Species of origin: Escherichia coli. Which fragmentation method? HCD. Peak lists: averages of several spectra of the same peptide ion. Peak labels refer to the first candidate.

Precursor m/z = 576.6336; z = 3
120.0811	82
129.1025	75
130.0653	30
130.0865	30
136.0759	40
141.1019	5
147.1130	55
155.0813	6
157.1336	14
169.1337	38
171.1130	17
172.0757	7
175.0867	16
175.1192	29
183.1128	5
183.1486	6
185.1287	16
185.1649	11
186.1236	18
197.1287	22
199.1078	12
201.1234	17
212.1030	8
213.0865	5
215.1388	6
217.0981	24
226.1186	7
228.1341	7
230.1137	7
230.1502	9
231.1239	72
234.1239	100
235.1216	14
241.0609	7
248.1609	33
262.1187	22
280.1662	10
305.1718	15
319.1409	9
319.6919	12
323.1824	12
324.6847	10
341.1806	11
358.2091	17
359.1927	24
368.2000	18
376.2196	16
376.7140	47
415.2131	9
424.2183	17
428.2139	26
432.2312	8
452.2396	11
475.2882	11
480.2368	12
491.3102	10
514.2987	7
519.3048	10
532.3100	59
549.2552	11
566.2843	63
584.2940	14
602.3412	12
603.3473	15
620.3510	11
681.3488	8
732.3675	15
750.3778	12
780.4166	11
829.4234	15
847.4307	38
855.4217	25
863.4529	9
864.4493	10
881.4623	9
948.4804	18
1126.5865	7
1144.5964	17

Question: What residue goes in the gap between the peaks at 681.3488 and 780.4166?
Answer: Gap of 99.0678 observed, consistent with residue mass 99.0684 for valine (V).

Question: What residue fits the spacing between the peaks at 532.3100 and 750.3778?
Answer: The gap equals 218.0678 and corresponds to tryptophan (W) with dioxidation, which has a residue mass of 218.0691.

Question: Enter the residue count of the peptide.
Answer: Residues: 15.

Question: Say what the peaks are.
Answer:
234.1239	a2
120.0811	imm. F
129.1025	y1-H2O
566.2843	b5-H2O
532.3100	y5
147.1130	y1
169.1337	internal PV-CO
847.4307	y7
248.1609	y2
130.0865	y1-NH3
359.1927	y3-NH3
197.1287	internal PV
262.1187	b2
948.4804	y8
186.1236	internal GK
201.1234	internal VT
424.2183	y7++
171.1130	internal TP-CO
358.2091	y3-H2O
1144.5964	y10
376.2196	y3
732.3675	y6-H2O
829.4234	y7-H2O
584.2940	b5
235.1216	internal HP
199.1078	internal TP
750.3778	y6
323.1824	internal GKH
475.2882	y4
341.1806	b6++
780.4166	b7
864.4493	p++
881.4623	b8
863.4529	b8-H2O
415.2131	y7-H2O++
230.1502	y2-H2O
319.1409	b3
212.1030	internal QT-H2O
432.2312	b8-H2O++
681.3488	b6
1126.5865	y10-H2O
228.1341	internal VQ
514.2987	y5-H2O
230.1137	internal QT
183.1128	internal VT-H2O

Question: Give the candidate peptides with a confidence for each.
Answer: NFGKHPVTPW[Dioxidation]GVQTK
ID confidence: near certain
Competing matches: none

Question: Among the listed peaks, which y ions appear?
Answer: y1, y2, y3, y4, y5, y6, y7, y8 and y10.